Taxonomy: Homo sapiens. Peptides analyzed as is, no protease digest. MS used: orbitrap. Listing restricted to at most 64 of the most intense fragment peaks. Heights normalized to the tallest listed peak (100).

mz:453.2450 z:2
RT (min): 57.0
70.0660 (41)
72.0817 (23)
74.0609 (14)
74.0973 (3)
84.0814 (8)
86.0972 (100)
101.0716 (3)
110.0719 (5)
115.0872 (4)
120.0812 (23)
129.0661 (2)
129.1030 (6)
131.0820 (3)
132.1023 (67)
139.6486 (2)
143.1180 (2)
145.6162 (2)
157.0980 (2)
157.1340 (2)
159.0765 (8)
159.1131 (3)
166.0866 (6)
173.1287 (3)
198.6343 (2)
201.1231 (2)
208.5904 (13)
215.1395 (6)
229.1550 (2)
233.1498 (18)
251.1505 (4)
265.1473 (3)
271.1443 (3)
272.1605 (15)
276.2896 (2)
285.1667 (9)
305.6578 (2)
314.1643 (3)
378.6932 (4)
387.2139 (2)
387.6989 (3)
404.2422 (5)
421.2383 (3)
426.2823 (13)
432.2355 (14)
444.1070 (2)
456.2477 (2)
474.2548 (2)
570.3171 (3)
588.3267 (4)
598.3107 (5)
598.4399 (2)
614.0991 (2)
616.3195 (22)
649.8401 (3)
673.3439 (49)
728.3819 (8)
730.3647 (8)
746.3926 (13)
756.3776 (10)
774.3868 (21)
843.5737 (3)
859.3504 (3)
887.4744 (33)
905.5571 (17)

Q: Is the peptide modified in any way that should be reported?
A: No.

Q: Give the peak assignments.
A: 132.1023 y1 | 233.1498 y2 | 474.2548 y5 | 129.0661 b2 | 285.1667 b3 | 432.2355 b4 | 265.1473 b5(2+) | 616.3195 b6 | 673.3439 b7 | 774.3868 b8 | 387.6989 b8(2+) | 215.1395 y2-H2O | 272.1605 y3-H2O | 456.2477 y5-H2O | 598.3107 b6-H2O | 756.3776 b8-H2O | 378.6932 b8-H2O(2+) | 101.0716 a2 | 404.2422 a4 | 588.3267 a6 | 746.3926 a8 | 131.0820 int. GT-CO | 159.0765 int. GT | 70.0660 imm(P) | 74.0609 imm(T) | 86.0972 imm(L/I) | 120.0812 imm(F)

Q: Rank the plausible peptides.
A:
#1 GARFPSGTL [99%]

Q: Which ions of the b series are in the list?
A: b2, b3, b4, b5, b6, b7 and b8.

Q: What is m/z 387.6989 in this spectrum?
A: What appears at m/z 387.6989 is b8(2+), namely the first 8 residues (GARFPSGT), charge 2+.

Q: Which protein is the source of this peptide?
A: Disintegrin and metalloproteinase domain-containing protein 9 (ADAM9, Q13443), residues 4 to 12.

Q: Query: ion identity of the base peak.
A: The ion observed at m/z 86.0972 is imm(L/I). It represents the immonium ion of leucine or isoleucine.